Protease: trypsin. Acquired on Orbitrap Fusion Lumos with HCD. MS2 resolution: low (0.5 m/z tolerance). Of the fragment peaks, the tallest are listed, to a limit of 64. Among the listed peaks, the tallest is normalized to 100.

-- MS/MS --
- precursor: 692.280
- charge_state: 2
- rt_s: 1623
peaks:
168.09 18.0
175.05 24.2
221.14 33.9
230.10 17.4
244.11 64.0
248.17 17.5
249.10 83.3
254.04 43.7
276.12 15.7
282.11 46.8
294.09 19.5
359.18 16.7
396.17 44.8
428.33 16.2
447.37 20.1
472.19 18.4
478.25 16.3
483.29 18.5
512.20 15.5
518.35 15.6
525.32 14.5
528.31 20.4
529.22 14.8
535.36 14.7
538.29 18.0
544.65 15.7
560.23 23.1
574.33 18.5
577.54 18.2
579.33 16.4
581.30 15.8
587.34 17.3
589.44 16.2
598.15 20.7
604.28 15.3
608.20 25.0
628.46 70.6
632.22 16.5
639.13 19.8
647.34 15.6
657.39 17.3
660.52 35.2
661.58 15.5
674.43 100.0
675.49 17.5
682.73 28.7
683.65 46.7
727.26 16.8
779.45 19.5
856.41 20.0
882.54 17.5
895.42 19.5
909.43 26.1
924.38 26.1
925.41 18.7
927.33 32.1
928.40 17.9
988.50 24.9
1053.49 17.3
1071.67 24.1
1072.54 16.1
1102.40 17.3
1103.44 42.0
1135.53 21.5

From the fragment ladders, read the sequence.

The neutral mass is 1382.545 Da for the 2+ precursor at m/z 692.280.

Reading from the C-terminal end, the y series starts at water plus a proton (19.018):
y2 294.09: +275.07 = a gap that may be F + K/Q, or K/Q + M(+15.99) (this step gives no order)
y ion 528.31: +234.22 = residues not identified by this step
y ion 657.39: +129.08 = E
y ion 988.50: +331.11 = residues not identified by this step
y ion 1135.53: +147.03 = F
Taking the last y ion from MH+ leaves 248.02 = a gap that may be F + T, or M(+15.99) + T (this step gives no order)

b ladder as read from the N-terminus, with a proton (1.007) as the base:
b2 249.10: +248.09 = a gap that may be F + T, or M(+15.99) + T (this step gives no order)
b3 396.17: +147.07 = F
b4 483.29: +87.12 = S
b5 598.15: +114.86 = D
b6 727.26: +129.11 = E
b7 856.41: +129.15 = E
b8 927.33: +70.92 = A
Step from the last b ion to MH+ less water: 438.21 = residues not identified by this step

b 927.33 plus y 294.09 differs from the neutral mass plus two protons by 163.14 = Y

From these steps alone: (248.09 Da)FSDEEAY(275.07 Da).

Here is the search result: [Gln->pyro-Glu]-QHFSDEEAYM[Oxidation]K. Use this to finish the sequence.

248.09: [Gln->pyro-Glu]-QH, 248.091 by calculation
275.07: M[Oxidation]K, 275.130 by calculation
The whole peptide comes to 1382.545 Da, against 1382.545 measured.

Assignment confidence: 99%
What each peak is: 221.14 is a2, 249.10 is b2, 276.12 is y2-18, 294.09 is y2, 396.17 is b3, 483.29 is b4, 528.31 is y4, 581.30 is b5-17, 598.15 is b5, 657.39 is y5, 683.65 is prec-18^2+, 727.26 is b6, 856.41 is b7, 909.43 is b8-18, 927.33 is b8, 928.40 is b8 13C, 988.50 is y8, 1135.53 is y9